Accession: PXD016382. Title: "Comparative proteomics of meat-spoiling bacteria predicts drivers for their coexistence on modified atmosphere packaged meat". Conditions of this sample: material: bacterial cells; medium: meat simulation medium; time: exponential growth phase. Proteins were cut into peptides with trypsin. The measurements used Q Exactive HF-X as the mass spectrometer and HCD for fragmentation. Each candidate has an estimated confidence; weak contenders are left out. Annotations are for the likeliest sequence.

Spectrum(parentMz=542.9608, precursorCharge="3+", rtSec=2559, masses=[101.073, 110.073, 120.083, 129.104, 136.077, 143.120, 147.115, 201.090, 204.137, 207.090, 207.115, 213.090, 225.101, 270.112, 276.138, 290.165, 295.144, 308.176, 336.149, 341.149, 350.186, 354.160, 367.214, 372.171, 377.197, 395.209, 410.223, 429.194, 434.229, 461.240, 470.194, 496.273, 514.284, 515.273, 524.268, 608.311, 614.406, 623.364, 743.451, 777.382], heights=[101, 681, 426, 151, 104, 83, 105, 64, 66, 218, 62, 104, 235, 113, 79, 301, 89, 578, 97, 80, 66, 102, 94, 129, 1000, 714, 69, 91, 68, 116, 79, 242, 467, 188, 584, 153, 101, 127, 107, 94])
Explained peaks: 147.115 = y1 +K, 434.229 = y4 +ATD, 777.382 = y7 +NTQ, 623.364 = b5, 129.104 = y1-H2O, 120.083 = imm. F
Peptide matches: {"KISFFVQNTQATDK": "fairly confident"}
PTMs: none
Monoisotopic mass: 1625.8413 Da
Matched intensity: 12%
Cleavages seen: 4 of 13
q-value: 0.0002
Order taken from the database: K1-F5, V6-Q7, N8-Q10, A11-D13